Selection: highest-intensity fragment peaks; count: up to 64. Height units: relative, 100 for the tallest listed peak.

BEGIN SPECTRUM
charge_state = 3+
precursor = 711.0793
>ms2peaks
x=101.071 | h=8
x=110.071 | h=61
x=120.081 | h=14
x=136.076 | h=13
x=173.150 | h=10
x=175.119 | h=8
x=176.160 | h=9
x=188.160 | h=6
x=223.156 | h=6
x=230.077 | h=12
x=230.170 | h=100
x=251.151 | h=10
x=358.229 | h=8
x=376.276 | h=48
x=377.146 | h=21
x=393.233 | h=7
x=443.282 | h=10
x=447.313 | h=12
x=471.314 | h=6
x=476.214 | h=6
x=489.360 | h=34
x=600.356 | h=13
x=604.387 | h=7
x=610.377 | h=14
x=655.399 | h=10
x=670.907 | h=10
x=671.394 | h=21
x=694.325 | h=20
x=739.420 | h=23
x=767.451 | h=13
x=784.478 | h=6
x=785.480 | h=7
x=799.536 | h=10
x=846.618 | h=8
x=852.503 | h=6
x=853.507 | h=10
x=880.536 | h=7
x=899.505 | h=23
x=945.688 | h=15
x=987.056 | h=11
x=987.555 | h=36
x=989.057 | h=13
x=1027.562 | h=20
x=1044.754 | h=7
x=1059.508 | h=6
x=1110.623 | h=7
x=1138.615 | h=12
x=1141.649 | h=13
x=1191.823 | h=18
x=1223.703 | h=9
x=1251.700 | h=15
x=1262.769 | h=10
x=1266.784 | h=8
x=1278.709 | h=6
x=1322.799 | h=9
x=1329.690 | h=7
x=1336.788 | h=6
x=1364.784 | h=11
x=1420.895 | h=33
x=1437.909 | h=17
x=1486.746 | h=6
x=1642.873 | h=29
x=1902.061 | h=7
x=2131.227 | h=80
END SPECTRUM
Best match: [TMT6plex]-YGEDSK[TMT6plex]LIYDLK[TMT6plex] [confident, 99%]
Modified residues: a TMT 6/10/11-plex tag on the N-terminus, a TMT 6/10/11-plex tag on K6 and a TMT 6/10/11-plex tag on K12; Molecular formula: C90[13C]12H162N17[15N]3O28; Error: -1.0 ppm; Protein: Histidine--tRNA ligase, cytoplasmic (HARS1, P12081); Taxon: Homo sapiens; Neutral mass: 2130.216 Da; Stretches of unproven order: G2-D4, S5-K6
Interpreted peaks: 230.170 -> whole tag, 2131.227 -> precursor, 376.276 -> y1, 489.360 -> y2, 1420.895 -> y8-NH3, 1642.873 -> b10, 694.325 -> b4, 1437.909 -> y8, 1251.700 -> b7, 767.451 -> y4, 136.076 -> immonium Y, 1138.615 -> b6, 1364.784 -> b8, 1223.703 -> a7, 1110.623 -> a6, 604.387 -> y3, 393.233 -> b1, 880.536 -> y5, 1336.788 -> a8

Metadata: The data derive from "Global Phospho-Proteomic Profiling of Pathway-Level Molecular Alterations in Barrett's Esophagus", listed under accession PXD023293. Sample organism: Homo sapiens. Digestion was done with trypsin. Instrument: Q Exactive HF-X. Peaks come from MaxQuant's processed lists, in which most multiply charged fragments are given as 1+.